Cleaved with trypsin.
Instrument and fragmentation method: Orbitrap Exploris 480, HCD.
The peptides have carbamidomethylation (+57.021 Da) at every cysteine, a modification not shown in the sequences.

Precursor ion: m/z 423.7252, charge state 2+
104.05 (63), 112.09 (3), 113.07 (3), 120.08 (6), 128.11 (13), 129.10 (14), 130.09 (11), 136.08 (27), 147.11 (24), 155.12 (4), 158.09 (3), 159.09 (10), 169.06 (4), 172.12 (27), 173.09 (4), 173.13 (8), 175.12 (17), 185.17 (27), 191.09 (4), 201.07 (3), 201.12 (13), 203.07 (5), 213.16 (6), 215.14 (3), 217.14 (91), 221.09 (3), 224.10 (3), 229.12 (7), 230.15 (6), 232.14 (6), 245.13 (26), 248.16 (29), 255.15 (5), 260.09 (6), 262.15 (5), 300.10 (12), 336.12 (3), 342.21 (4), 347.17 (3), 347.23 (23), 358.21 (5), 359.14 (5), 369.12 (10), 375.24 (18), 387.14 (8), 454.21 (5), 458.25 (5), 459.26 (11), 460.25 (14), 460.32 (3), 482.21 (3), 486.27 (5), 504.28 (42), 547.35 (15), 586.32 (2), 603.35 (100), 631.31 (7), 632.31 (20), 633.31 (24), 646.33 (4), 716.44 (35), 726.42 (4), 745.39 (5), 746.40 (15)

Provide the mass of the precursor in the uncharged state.
Using (m/z − 1.00728) × 2, the mass is 845.436 Da.

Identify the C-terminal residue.
Residue: lysine (K).

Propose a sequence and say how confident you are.
(-17.03)-QGMSIVTK
Conf.: 99%

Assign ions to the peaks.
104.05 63 imm(M)
112.09 3 unassigned
113.07 3 unassigned
120.08 6 unassigned
128.11 13 unassigned
129.10 14 y1-H2O
130.09 11 y1-NH3
136.08 27 unassigned
147.11 24 y1
155.12 4 unassigned
158.09 3 unassigned
159.09 10 unassigned
169.06 4 b2
172.12 27 unassigned
173.09 4 unassigned
173.13 8 unassigned
175.12 17 unassigned
185.17 27 unassigned
191.09 4 unassigned
201.07 3 unassigned
201.12 13 unassigned
203.07 5 unassigned
213.16 6 unassigned
215.14 3 unassigned
217.14 91 unassigned
221.09 3 unassigned
224.10 3 unassigned
229.12 7 unassigned
230.15 6 y2-H2O
232.14 6 unassigned
245.13 26 unassigned
248.16 29 y2
255.15 5 unassigned
260.09 6 unassigned
262.15 5 unassigned
300.10 12 b3
336.12 3 unassigned
342.21 4 unassigned
347.17 3 unassigned
347.23 23 y3
358.21 5 unassigned
359.14 5 a4
369.12 10 b4-H2O
375.24 18 unassigned
387.14 8 b4
454.21 5 unassigned
458.25 5 unassigned
459.26 11 unassigned
460.25 14 unassigned
460.32 3 y4
482.21 3 b5-H2O
486.27 5 unassigned
504.28 42 unassigned
547.35 15 y5
586.32 2 unassigned
603.35 100 unassigned
631.31 7 unassigned
632.31 20 unassigned
633.31 24 unassigned
646.33 4 unassigned
716.44 35 unassigned
726.42 4 unassigned
745.39 5 unassigned
746.40 15 unassigned

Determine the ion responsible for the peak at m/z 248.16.
You are looking at y2 at m/z 248.16, which corresponds to the last 2 residues (TK), charge 1+.

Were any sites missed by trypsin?
Zero missed sites.